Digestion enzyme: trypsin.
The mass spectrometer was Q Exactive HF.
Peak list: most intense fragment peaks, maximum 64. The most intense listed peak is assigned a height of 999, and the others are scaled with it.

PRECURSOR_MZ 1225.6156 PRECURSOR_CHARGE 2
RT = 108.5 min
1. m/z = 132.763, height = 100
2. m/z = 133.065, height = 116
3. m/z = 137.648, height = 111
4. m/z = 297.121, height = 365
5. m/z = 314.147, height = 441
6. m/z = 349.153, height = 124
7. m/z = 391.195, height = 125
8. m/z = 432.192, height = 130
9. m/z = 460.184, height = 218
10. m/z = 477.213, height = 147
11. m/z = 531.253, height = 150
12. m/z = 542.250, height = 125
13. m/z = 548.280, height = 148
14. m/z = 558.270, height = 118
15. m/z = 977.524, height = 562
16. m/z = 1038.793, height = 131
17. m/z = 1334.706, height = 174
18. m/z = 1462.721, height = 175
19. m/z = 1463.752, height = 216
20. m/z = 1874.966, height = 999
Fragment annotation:
- y8, 977.52
- y12, 1462.72
- y16, 1874.97
- b3 +QGQ, 314.15
- b4 +Y, 477.21
- b3-NH3, 297.12
- b4-NH3, 460.18
- b5-H2O, 558.27
- internal GQY, 349.15
Interpretation: QGQYVPMAIEEQVPIIYC[Carbamidomethyl]GVR
Match confidence: 90%
Other contenders: none in contention
Molecular formula: C109H172N28O32S2
Theoretical neutral mass: 2449.2134 Da
Matched intensity: 67%
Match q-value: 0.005
Neutral mass: 2449.217 Da